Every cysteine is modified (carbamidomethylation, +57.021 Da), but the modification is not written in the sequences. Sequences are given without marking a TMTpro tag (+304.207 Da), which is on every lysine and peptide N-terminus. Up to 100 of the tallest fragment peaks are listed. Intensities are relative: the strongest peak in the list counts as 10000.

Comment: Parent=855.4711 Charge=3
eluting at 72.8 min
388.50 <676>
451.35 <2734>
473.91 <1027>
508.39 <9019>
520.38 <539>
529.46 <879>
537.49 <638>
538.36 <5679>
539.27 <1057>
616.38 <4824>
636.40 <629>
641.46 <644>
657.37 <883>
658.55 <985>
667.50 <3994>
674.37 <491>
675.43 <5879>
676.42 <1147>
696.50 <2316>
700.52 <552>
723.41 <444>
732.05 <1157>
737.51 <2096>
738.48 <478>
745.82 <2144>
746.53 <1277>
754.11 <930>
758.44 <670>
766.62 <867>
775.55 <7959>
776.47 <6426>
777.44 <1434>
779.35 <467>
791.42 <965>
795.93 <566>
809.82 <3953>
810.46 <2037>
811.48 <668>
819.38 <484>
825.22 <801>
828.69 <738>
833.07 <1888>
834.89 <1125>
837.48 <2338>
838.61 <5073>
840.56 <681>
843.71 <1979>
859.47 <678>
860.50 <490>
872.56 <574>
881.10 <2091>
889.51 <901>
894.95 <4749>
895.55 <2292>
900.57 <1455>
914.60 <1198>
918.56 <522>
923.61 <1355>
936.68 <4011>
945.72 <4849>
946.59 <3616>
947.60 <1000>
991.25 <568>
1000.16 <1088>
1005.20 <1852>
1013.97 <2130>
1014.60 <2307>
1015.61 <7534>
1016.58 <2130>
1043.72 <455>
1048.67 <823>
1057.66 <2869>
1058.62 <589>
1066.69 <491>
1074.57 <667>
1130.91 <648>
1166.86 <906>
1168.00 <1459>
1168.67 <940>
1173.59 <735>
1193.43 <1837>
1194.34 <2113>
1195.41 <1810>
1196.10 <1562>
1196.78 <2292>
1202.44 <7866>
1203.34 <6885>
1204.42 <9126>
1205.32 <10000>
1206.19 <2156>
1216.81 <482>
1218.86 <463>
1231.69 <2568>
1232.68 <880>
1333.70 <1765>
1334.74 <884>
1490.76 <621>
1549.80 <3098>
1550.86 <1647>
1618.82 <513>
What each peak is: 451.35 y(1), 473.91 y(6)^2, 508.39 b(3)^2, 520.38 y(2)-H2O, 538.36 y(2), 539.27 y(2) M+1, 616.38 b(5)^2, 657.37 y(3)-H2O, 667.50 y(9)^2, 675.43 y(3), 676.42 y(3) M+1, 696.50 b(6)^2, 737.51 b(1), 738.48 b(1) M+1, 745.82 b(7)^2, 758.44 y(4)-H2O, 775.55 y(11)^2, 776.47 y(4), 777.44 y(4) M+1, 809.82 b(8)^2, 833.07 y(12)^2, 838.61 b(9)^2, 889.51 y(5), 894.95 b(10)^2, 900.57 b(2), 914.60 y(13)^2, 936.68 b(11)-H2O^2, 945.72 b(11)^2, 946.59 y(6), 947.60 y(6) M+1, 1005.20 b(12)-H2O^2, 1013.97 b(12)^2, 1015.61 b(3), 1016.58 b(3) M+1, 1048.67 b(13)-H2O^2, 1057.66 b(13)^2, 1074.57 y(7), 1173.59 y(8), 1231.69 b(5), 1232.68 b(5) M+1, 1333.70 y(9), 1334.74 y(9) M+1, 1490.76 b(7), 1549.80 y(11), 1550.86 y(11) M+1, 1618.82 b(8)
Best candidate: KYN[+0.9840]TDCVQGLTHSK, very strong
Molecular formula: C93[13C]21H185N23[15N]6O34S
Theoretical neutral mass: 2563.3886 Da
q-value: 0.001
Organism: Rattus norvegicus

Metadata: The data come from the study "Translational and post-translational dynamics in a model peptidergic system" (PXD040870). The sample was prepared from Rattus norvegicus. Digestion protease: trypsin. The instrument in this experiment was Orbitrap Fusion Lumos; ions were fragmented by CID. Fragment m/z values are accurate only to about 0.5.